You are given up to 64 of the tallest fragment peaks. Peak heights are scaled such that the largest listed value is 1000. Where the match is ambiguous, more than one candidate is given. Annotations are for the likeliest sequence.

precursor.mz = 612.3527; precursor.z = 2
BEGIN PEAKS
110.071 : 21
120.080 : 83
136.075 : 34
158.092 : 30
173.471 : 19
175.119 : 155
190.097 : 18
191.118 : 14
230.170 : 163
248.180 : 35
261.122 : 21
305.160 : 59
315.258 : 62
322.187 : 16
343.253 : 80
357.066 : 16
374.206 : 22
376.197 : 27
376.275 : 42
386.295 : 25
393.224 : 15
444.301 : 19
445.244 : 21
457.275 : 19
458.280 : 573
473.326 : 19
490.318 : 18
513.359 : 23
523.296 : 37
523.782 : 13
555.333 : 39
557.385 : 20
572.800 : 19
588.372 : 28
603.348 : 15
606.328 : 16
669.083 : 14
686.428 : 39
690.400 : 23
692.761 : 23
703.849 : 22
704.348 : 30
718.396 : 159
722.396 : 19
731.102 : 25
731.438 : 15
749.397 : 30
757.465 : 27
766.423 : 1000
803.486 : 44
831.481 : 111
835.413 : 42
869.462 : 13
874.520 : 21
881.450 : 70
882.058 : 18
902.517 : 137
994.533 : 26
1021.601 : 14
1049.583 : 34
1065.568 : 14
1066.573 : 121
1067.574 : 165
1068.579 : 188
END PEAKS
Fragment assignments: 175.119 y1 +R, 322.187 y2 +F, 393.224 y3 +A, 766.423 y6 +PYL, 881.450 y7 +D, 343.253 b1 +[TMT6plex]-I, 458.280 b2 +D, 555.333 b3 +P, 718.396 b4 +Y, 831.481 b5 +L, 902.517 b6 +A, 1049.583 b7 +F, 158.092 y1-NH3, 305.160 y2-NH3, 376.197 y3-NH3, 749.397 y6-NH3, 315.258 a1, 690.400 a4, 803.486 a5, 874.520 a6, 603.348 p-H2O 2+, 261.122 internal PY, 374.206 internal PYL, 445.244 internal PYLA, 120.080 imm. F, 136.075 imm. Y, 230.170 cleaved tag
Proposed sequence: [TMT6plex]-IDPYLAFR
Confidence: 99%
Alternatives: -
PTMs: a TMT 6/10/11-plex tag on the N-terminus
Theoretical neutral mass: 1222.6913 Da
Mass error: -0.4 ppm
Share of listed intensity explained: 71%
Backbone bonds with an ion: 7 of 7
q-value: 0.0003
Protein match: Importin N-terminal domain-containing protein (CTHT_0011710, G0S0Y8)
Measured neutral mass: 1222.691 Da

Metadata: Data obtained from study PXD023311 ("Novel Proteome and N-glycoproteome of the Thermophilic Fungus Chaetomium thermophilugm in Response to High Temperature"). Species: Thermochaetoides thermophila. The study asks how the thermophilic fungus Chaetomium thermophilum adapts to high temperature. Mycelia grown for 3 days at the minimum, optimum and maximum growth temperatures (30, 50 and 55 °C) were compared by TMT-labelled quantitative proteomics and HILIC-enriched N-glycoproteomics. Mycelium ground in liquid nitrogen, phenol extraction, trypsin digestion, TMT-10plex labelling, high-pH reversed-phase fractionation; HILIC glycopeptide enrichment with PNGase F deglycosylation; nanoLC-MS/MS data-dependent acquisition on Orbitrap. Recorded for this sample: strain: CGMCC 3.17990; material: mycelium; medium: CCM medium; time: 3 days growth; temperature: 30, 50 and 55 °C mixed in one TMT set; fraction: 18. Digest: trypsin. Spectra were recorded on Q Exactive Plus using HCD fragmentation.